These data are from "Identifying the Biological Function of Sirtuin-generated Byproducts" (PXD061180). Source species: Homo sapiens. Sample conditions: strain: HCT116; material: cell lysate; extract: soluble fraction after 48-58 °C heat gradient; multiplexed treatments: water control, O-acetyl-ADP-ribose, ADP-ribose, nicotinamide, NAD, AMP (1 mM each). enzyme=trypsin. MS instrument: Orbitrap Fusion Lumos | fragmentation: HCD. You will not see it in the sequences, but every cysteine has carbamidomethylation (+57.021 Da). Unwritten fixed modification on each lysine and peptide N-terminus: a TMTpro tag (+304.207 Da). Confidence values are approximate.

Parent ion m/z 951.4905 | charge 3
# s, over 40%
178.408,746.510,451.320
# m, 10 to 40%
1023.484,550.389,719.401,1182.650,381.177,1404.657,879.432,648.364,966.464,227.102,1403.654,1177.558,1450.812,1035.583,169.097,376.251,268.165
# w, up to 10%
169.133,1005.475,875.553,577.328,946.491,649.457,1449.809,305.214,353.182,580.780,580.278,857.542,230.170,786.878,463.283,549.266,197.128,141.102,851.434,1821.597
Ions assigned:
* 451.320 = y1 +K
* 550.389 = y2 +V
* 649.457 = y3 +V
* 746.510 = y4 +P
* 875.553 = y5 +E
* 1035.583 = y6 +C
* 1182.650 = y7 +F
* 1449.809 = y10 +PAV
* 376.251 = b1 +A
* 463.283 = b2 +S
* 577.328 = b4 +GG
* 648.364 = b5 +A
* 719.401 = b6 +A
* 879.432 = b7 +C
* 966.464 = b8 +S
* 1023.484 = b9 +G
* 1177.558 = b11 +PG
* 1403.654 = b13 +PE
* 857.542 = y5-H2O
* 1005.475 = b9-H2O
* 851.434 = a7
* 141.102 = internal PA-CO
* 169.097 = internal PA
* 169.133 = internal PV-CO
* 197.128 = internal PV
* 227.102 = internal PE
* 268.165 = internal PAV
* 381.177 = internal PGPE
* 549.266 = internal PGPEPA
* 305.214 = cleaved tag
* 1404.657 = b13 iso1
Best candidate: ASGGAACSGPGPEPAVFCEPVVK
Conf.: near certain, 99%
Mods: only the fixed ones | Mass error: +0.1 ppm | Protein: 2',5'-phosphodiesterase 12 (PDE12, Q6L8Q7) | Organism: Homo sapiens | Measured neutral mass: 2851.450 Da